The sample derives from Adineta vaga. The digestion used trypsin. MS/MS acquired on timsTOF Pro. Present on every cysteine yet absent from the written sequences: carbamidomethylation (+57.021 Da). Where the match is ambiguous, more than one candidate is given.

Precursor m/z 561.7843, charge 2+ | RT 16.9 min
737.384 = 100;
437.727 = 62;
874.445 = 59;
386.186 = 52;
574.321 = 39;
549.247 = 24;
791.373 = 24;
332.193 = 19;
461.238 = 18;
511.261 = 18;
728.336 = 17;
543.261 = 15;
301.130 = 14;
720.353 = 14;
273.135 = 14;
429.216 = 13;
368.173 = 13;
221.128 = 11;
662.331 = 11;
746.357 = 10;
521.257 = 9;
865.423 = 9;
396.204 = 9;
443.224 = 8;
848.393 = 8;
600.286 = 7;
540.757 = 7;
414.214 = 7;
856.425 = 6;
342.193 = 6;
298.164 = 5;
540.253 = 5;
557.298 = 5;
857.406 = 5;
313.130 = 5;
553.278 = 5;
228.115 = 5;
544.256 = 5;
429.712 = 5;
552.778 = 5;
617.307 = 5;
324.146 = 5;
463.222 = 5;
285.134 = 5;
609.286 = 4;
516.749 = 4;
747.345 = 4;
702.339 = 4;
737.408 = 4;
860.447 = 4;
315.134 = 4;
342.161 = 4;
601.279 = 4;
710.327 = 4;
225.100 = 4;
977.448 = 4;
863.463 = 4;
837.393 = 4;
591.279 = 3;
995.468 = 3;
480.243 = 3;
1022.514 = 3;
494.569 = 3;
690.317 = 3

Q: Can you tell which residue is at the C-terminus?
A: Lysine [K].

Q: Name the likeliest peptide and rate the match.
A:
- TFHYLEGQK	firm, 99%

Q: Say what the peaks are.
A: a2 = 221.128, internal HY-CO = 273.135, internal FH = 285.134, internal HY = 301.130, y3 = 332.193, b3-H2O = 368.173, b3 = 386.186, internal HYL = 414.214, y7-NH3++ = 429.216, y7++ = 437.727, y4-H2O = 443.224, y4 = 461.238, internal YLEG = 463.222, y8++ = 511.261, internal HYLE = 543.261, b4 = 549.247, prec-H2O++ = 552.778, prec-H2O++ M+1 = 553.278, y5-NH3 = 557.298, y5 = 574.321, b5 = 662.331, y6-NH3 = 720.353, y6 = 737.384, b6 = 791.373, b7 = 848.393, y7-H2O = 856.425, y7 = 874.445

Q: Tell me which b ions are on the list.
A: b3, b4, b5, b6 and b7.

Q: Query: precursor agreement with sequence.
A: Calc. m/z 561.7826, error +3.1 ppm.

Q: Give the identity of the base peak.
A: The ion y6 accounts for m/z 737.384: the last 6 residues (YLEGQK), charge 1+.